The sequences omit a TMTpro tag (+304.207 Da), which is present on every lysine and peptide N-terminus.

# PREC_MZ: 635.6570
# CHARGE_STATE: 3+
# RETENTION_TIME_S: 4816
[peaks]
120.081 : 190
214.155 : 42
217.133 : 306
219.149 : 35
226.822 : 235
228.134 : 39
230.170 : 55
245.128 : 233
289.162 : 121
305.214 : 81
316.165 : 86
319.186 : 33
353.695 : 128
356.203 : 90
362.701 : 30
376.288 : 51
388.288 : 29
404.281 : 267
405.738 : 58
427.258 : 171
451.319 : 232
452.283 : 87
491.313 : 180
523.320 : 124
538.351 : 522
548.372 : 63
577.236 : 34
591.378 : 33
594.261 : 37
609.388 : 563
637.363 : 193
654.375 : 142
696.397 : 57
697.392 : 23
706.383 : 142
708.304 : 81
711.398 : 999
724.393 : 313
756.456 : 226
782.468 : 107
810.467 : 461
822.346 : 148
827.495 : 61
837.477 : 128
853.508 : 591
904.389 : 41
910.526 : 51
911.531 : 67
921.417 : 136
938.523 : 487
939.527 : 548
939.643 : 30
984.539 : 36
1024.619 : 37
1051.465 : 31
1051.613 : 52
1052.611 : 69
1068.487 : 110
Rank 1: FANSLFVNNW[Trp->Kynurenin]DNR
Confidence: 90%
Other candidates: -
Modified residues: oxidation to kynurenine on W10
Elemental formula: C79[13C]7H126N22[15N]2O25
Monoisotopic mass: 1903.9502 Da
Precursor mass error: -0.5 ppm
Explained intensity: 22%
Bonds covered: 10 of 12
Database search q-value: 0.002
Peaks accounted for: b4 (724.393), b3 (637.363), imm F (120.081), y6 (822.346), b4-H2O (706.383), y7 (921.417), b5 (837.477), b2 (523.320), y2 (289.162), y8 (1068.487), b1 (452.283), intact tag (305.214), y5 (708.304), a4 (696.397), y7-NH3 (904.389), y4 (594.261), b6 (984.539), y4-NH3 (577.236), y8-NH3 (1051.465)

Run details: The protease used was trypsin. Mass spectrometer: Orbitrap Fusion Lumos.